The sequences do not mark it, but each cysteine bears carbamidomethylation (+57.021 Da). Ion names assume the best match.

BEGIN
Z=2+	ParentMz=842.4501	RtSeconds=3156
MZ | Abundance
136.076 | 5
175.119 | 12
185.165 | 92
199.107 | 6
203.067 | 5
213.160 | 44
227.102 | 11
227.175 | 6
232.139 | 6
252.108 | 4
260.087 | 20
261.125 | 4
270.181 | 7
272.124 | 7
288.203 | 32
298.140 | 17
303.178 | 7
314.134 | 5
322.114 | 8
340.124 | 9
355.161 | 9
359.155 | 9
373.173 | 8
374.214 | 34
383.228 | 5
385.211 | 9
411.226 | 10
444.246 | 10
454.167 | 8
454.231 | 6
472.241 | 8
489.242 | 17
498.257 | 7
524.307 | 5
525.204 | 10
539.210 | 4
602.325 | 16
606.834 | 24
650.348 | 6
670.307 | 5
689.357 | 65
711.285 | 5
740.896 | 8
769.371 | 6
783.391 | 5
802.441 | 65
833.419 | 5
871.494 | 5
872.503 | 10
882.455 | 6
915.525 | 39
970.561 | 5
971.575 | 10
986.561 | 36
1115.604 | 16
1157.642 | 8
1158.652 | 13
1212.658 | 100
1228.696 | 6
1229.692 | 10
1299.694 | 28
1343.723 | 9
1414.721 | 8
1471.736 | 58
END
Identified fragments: {"175.119": "y1", "185.165": "a2", "199.107": "int(PE-CO)", "213.160": "b2", "227.102": "int(PE)", "227.175": "int(LL)", "232.139": "y2", "260.087": "int(GDS)", "270.181": "b3", "272.124": "int(VGD)", "298.140": "int(PEA)", "303.178": "y3", "314.134": "int(SPE)", "359.155": "int(VGDS)", "374.214": "y4", "385.211": "b4", "411.226": "int(PEAL)", "444.246": "a5", "454.231": "b5-H2O", "472.241": "b5", "489.242": "y5", "524.307": "int(PEALL)", "602.325": "y6", "606.834": "y12^2", "650.348": "y13^2", "689.357": "y7", "769.371": "b8", "802.441": "y8", "882.455": "b9", "915.525": "y9", "986.561": "y10", "1115.604": "y11", "1212.658": "y12", "1299.694": "y13", "1414.721": "y14", "1471.736": "y15"}
Putative IDs:
1. LVGDSPEALLSLDAAGR - 99%
Modified residues: none | Error: +1.0 ppm | Matched intensity: 79% | Bonds covered: 15 of 16 | From protein: Aminopeptidase (MXAN_7158, Q1CWF2) | Protein positions: 826-842 | Protein's organism: Myxococcus xanthus
Probably co-isolated: SDHNAWVQAVVADLR [z=2] - b2 203.067, y2 288.203, b3 340.124, b4 454.167, b5 525.204, b6 711.285, y8 871.494, y9 970.561

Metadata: The sample derives from Myxococcus xanthus DK 1622. Conditions of this sample: strain: DK1622 derivative. For digestion, trypsin was used. MS used: Q Exactive.